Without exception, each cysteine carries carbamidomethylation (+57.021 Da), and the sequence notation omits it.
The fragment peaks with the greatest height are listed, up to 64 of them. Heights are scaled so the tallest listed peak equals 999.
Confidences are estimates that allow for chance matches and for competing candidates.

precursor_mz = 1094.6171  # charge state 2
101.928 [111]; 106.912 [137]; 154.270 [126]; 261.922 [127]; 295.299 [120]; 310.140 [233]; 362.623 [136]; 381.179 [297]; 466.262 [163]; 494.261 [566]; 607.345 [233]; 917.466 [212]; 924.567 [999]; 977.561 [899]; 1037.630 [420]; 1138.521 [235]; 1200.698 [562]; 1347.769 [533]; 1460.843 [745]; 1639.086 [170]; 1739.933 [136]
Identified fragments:
924.567 y8+
1037.630 y9+
1200.698 y10+
1347.769 y11+
1460.843 y12+
977.561 y17++
310.140 internal PPD
494.261 internal PPDAI
ID: SFPPDAILFYIPQIVQALR
Posterior probability: 0.90
Chemical formula: C106H162N24O26
Calculated monoisotopic mass: 2187.2092 Da
Intensity explained: 69%
Cleavages seen: 6 of 18
From protein: Phosphatidylinositol 4-kinase alpha (PI4KA, P42356)
Protein's organism: Homo sapiens
Precursor neutral mass: 2187.220 Da

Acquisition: In terms of species, the sample is from Homo sapiens. The proteins were cleaved with trypsin. Acquired on Q Exactive HF.